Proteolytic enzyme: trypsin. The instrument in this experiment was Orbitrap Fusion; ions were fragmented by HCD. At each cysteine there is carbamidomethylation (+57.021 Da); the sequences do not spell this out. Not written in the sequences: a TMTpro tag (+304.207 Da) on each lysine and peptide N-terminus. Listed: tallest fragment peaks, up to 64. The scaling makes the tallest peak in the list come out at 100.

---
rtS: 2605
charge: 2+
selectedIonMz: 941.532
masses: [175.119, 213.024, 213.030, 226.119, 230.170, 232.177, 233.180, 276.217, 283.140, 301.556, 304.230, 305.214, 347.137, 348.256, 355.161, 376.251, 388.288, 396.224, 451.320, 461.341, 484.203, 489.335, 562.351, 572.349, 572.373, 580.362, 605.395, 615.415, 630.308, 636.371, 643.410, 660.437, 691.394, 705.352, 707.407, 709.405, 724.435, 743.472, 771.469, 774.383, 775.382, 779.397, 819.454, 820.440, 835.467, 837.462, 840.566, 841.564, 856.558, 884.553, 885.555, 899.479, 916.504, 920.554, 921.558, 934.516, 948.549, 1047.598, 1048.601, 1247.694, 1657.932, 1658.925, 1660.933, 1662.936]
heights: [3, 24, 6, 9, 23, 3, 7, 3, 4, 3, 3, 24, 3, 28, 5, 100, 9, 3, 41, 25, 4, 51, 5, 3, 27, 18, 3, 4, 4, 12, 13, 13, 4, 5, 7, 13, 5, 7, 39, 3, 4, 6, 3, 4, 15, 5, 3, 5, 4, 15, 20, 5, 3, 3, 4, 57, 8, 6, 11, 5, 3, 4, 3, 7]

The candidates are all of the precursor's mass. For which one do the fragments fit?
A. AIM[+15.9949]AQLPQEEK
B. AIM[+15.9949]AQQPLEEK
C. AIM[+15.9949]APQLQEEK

A
Matched b and y fragment ions: 12 for A, 9 for B and 8 for C.

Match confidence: 0.99
Matched peaks: 226.119 [internal-PQ] | 305.214 [tag ion] | 347.137 [internal-M[+15.9949]AQ] | 348.256 [a1] | 355.161 [internal-PQE] | 376.251 [b1] | 451.320 [y1] | 461.341 [a2] | 484.203 [internal-PQEE] | 489.335 [b2] | 562.351 [y2-H2O] | 572.373 [b3-CH4SO] | 580.362 [y2] | 636.371 [b3] | 643.410 [b4-CH4SO] | 691.394 [y3-H2O] | 707.407 [b4] | 709.405 [y3] | 771.469 [b5-CH4SO] | 819.454 [y4-H2O] | 820.440 [y4-NH3] | 835.467 [b5] | 837.462 [y4] | 884.553 [b6-CH4SO] | 916.504 [y5-H2O] | 920.554 [a6] | 934.516 [y5] | 948.549 [b6] | 1047.598 [y6]